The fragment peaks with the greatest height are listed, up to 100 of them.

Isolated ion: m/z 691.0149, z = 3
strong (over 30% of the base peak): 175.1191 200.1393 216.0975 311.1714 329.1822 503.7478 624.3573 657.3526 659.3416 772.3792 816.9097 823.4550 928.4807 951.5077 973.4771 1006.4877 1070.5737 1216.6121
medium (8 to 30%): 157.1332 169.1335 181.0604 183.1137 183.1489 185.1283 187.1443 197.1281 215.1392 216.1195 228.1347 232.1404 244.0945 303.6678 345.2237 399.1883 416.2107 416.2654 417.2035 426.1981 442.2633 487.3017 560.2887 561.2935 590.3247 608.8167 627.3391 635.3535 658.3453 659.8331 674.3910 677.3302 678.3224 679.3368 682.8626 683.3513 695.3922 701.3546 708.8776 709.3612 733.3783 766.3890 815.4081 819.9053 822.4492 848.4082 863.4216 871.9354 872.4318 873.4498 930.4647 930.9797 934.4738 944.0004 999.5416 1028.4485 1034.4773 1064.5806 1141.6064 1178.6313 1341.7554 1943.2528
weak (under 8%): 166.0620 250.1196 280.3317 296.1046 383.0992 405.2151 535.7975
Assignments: y(1) = 175.1191, y(2) = 232.1404, y(3) = 345.2237, y(4) = 416.2654, y(5) = 487.3017, y(6) = 624.3573, y(7) = 695.3922, y(8) = 823.4550, y(9) = 951.5077, y(10) = 1064.5806, y(11) = 1178.6313, y(14)^2 = 733.3783, y(16)^2 = 871.9354, y(17)^2 = 928.4807, b(2) = 216.0975, b(3) = 329.1822, y(9)-NH3 = 934.4738, y(16)-NH3^2 = 863.4216, b(3)-H2O = 311.1714, b(4)-NH3 = 426.1981, y(16)^2+i = 872.4318
Sequences that fit:
1) SQLNYSAENLQQAHAALGR [99%]
Mods: none
Calculated mass: 2070.0243 Da
Mass error: -0.7 ppm
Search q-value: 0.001

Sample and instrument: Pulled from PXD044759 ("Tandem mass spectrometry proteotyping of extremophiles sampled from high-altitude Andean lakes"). Conditions of this sample: organism: unclassified Chromatiaceae bacterium; strain: isolate SS13; material: cells. For digestion, trypsin was used. Instrument used: Q Exactive HF.